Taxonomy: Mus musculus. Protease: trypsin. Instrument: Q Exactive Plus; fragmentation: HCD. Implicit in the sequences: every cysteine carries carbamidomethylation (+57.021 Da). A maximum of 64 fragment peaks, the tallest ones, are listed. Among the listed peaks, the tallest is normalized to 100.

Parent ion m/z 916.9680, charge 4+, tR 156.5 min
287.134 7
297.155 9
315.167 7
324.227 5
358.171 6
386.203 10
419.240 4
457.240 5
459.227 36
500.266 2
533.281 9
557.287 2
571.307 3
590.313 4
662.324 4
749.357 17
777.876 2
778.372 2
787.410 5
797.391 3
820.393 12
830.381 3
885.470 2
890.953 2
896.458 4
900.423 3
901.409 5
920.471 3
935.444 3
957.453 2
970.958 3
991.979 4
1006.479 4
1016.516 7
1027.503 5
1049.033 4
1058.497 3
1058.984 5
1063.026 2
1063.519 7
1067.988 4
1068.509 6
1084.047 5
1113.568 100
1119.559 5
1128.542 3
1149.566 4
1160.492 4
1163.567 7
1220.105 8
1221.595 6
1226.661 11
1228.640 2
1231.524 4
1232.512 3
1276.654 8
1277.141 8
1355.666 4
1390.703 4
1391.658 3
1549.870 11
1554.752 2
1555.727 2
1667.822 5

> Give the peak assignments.
internal SQA (287.134); b3-H2O (297.155); b3 (315.167); internal PLI (324.227); internal SQAA (358.171); b4 (386.203); y3 (419.240); b5 (457.240); y8++ (459.227); y4 (533.281); y10++ (557.287); y5 (662.324); y6 (749.357); y7 (820.393); b9 (885.470); y8-NH3 (900.423); b18-H2O++ (991.979); y9 (1016.516); b19++ (1058.497); y10 (1113.568); b11 (1119.559); b21++ (1163.567); b22++ (1220.105); y11 (1226.661); b23++ (1276.654); y24++ (1390.703); y14 (1549.870)

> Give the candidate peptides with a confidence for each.
VSQAASDLLAYCEAHVREDPLIIPVPASENPFR [very strong]

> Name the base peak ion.
Ion: y10. m/z: 1113.568. Corresponds to the last 10 residues (PVPASENPFR), charge 1+.